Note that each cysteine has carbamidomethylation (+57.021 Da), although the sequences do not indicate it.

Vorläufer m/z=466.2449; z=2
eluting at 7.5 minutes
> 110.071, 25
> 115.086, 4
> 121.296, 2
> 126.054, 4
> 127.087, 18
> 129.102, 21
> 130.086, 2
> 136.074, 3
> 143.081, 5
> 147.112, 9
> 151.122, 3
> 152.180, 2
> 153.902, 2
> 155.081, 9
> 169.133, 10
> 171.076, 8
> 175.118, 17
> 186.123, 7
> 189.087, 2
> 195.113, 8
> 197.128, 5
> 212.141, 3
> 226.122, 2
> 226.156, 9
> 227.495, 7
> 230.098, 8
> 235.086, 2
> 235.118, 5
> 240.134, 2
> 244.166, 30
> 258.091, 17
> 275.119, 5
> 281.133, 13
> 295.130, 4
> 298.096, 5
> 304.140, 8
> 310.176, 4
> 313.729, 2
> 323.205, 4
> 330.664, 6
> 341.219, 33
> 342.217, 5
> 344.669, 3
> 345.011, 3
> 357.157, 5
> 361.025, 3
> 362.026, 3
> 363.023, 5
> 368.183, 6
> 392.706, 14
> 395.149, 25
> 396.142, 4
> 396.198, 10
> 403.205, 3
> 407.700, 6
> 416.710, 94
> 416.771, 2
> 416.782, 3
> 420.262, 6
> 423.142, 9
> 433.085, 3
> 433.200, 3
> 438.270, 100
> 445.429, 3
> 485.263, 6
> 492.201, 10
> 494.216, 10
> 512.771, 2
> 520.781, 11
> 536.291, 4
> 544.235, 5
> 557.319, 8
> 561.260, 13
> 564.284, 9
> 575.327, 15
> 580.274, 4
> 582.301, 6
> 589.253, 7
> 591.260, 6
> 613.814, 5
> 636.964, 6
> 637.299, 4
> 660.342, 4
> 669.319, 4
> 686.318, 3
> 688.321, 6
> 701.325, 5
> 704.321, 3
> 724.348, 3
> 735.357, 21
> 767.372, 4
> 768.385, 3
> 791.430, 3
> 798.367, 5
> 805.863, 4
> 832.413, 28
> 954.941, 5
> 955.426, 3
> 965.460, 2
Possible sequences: {"VPCNWKK": "medium, 75%"}
Fragment annotation: y1-H2O at 129.10; y1-NH3 at 130.09; y1 at 147.11; a2 at 169.13; b2 at 197.13; b3 at 357.16; y5^2+ at 368.18; y6^2+ at 416.71; y4-H2O at 557.32; y4 at 575.33; CNWK internal at 589.25; y5 at 735.36; b6-H2O at 767.37; y6 at 832.41

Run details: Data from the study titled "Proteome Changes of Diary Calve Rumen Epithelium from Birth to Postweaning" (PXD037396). Sample: Bos taurus. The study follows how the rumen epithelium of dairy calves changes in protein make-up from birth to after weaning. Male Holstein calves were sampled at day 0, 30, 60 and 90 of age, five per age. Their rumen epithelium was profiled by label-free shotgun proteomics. The digest was prepared with trypsin. Fragmentation by HCD; spectra measured on Q Exactive HF.